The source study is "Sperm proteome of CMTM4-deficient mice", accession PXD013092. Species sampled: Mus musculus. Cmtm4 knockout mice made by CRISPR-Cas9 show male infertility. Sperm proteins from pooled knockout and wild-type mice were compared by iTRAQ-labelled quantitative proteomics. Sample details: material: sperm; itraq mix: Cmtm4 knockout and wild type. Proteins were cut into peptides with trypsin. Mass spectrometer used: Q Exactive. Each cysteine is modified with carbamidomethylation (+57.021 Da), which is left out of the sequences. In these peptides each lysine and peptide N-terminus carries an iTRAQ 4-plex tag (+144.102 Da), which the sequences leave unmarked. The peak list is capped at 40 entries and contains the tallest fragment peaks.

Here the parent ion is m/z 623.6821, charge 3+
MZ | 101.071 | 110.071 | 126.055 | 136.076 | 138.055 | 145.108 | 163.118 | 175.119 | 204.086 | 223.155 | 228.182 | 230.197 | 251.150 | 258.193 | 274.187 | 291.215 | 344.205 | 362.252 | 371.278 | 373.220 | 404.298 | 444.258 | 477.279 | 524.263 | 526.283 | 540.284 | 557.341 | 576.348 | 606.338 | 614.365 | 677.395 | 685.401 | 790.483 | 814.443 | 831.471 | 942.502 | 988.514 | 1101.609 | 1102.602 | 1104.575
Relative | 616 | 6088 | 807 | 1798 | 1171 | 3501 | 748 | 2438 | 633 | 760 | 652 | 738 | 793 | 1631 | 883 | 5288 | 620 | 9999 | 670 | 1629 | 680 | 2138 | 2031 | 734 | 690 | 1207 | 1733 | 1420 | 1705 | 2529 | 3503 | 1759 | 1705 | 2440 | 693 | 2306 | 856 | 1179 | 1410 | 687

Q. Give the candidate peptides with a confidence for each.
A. LDALGAEQHLTVDAK (prob. 99%)

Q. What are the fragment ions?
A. 101.07 is Q immonium; 110.07 is H immonium; 145.11 is tag ion; 223.16 is int(HL-CO); 230.20 is a1; 251.15 is int(HL); 258.19 is b1; 274.19 is y1-NH3; 291.22 is y1; 362.25 is y2; 373.22 is b2; 444.26 is b3; 477.28 is y3; 540.28 is b9^2+; 557.34 is b4; 576.35 is y4; 614.37 is b5; 677.40 is y5; 685.40 is b6; 790.48 is y6; 814.44 is b7; 942.50 is b8

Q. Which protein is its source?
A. ADP-sugar pyrophosphatase (Nudt5, Q9JKX6), residues 181 to 195.